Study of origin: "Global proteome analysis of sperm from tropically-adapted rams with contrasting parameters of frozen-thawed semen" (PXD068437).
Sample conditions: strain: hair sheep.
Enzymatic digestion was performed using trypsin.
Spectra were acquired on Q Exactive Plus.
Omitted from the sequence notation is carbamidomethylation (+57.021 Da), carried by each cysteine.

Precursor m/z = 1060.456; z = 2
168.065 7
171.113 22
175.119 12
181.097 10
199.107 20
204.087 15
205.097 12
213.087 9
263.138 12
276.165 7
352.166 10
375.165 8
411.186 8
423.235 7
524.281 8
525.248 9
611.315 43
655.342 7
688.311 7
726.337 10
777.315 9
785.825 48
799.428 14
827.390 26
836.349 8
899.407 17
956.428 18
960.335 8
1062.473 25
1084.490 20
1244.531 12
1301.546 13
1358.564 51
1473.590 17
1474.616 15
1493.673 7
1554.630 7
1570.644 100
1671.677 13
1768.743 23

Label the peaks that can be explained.
175.119 -> y(1) +R, 276.165 -> y(2) +T, 423.235 -> y(3) +F, 524.281 -> y(4) +T, 611.315 -> y(5) +S, 726.337 -> y(6) +D, 827.390 -> y(7) +T, 956.428 -> y(8) +E, 1084.490 -> y(9) +Q, 1244.531 -> y(10) +C, 1301.546 -> y(11) +G, 1358.564 -> y(12) +G, 1473.590 -> y(13) +D, 1570.644 -> y(14) +P, 785.825 -> y(14) 2+, 1671.677 -> y(15) +T, 836.349 -> y(15) 2+, 1768.743 -> y(16) +P, 205.097 -> b(2) +FG, 352.166 -> b(3) +F, 777.315 -> y(14)-NH3 2+, 171.113 -> internal PT-CO, 181.097 -> internal PT-H2O, 199.107 -> internal PT, 213.087 -> internal PD, 411.186 -> internal PTPD

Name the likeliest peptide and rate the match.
{"FGFPTPDGGCQETDSTFTR": "99%"}